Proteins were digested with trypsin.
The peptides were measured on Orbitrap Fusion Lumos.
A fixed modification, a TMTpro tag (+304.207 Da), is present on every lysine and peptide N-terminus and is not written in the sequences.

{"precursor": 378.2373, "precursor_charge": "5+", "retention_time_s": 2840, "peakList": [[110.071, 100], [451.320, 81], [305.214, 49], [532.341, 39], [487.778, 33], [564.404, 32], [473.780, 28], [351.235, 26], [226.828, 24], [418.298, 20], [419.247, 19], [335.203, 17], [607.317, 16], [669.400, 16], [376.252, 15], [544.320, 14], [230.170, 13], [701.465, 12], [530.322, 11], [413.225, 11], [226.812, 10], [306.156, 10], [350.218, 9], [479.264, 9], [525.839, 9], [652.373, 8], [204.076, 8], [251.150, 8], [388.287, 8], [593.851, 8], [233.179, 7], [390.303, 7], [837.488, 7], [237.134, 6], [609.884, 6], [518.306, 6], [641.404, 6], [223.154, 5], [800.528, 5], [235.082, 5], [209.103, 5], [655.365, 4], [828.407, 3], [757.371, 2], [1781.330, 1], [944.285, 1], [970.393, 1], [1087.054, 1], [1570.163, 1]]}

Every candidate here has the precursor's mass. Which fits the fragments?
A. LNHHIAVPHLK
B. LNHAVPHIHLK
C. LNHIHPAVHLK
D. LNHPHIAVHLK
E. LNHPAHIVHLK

LNHPAHIVHLK, labeled E.

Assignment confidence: confident, 99%
What each peak is: imm(H) (110.071) | AH internal (209.103) | HI-28 internal (223.154) | VH internal (237.134) | HI internal (251.150) | cleaved tag (305.214) | HPA internal (306.156) | b3^2 (335.203) | HIV internal (350.218) | y3^2 (351.235) | a1 (390.303) | b1 (418.298) | b5^2 (419.247) | y1 (451.320) | b6-17^2 (479.264) | b6^2 (487.778) | PAHIV internal (518.306) | y6^2 (525.839) | b2 (532.341) | b7^2 (544.320) | y2 (564.404) | b8^2 (593.851) | y8^2 (609.884) | a3 (641.404) | b3-17 (652.373) | PAHIVH internal (655.365) | b3 (669.400) | y3 (701.465) | y4 (800.528) | b5 (837.488)